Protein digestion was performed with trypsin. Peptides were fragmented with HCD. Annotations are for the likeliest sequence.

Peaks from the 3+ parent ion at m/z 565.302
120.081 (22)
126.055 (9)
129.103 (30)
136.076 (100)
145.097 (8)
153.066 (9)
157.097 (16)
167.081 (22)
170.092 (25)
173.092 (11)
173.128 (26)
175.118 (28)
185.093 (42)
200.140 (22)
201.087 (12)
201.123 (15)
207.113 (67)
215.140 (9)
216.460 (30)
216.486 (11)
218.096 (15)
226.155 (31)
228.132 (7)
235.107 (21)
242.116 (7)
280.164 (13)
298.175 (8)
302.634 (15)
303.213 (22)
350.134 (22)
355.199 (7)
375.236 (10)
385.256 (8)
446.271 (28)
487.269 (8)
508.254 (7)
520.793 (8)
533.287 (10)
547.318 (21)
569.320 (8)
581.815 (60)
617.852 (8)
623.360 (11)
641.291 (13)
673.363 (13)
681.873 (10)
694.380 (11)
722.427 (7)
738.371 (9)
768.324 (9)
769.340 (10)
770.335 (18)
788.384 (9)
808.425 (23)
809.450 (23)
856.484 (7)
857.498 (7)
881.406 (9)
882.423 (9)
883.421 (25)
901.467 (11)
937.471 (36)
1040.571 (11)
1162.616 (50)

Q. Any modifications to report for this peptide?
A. The answer is no.

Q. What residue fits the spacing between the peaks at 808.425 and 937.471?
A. That is a gap of 129.046, so it matches glutamate (E) (residue mass 129.043).

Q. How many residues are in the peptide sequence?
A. Peptide length = 15 residues.

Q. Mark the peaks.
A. [(136.08, "Imm-Y"), (207.11, "a2+"), (581.82, "y10++"), (1162.62, "y10+"), (185.09, "int PS"), (937.47, "y8+"), (226.16, "int PK"), (175.12, "y1+"), (446.27, "y4+"), (173.13, "int SI-CO"), (808.43, "y7+"), (120.08, "Imm-F"), (167.08, "int PS-H2O"), (235.11, "b2+"), (547.32, "y5+"), (157.10, "int PS-CO"), (201.12, "int SI"), (280.16, "int PSI-H2O"), (673.36, "y12-NH3++"), (694.38, "y6+"), (173.09, "int TA"), (375.24, "y3+"), (533.29, "y9++"), (681.87, "y12++"), (487.27, "y13+++"), (145.10, "int TA-CO"), (298.18, "int PSI"), (355.20, "int PKE")]

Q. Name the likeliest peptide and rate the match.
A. YAPSIPKENFTALSR - very high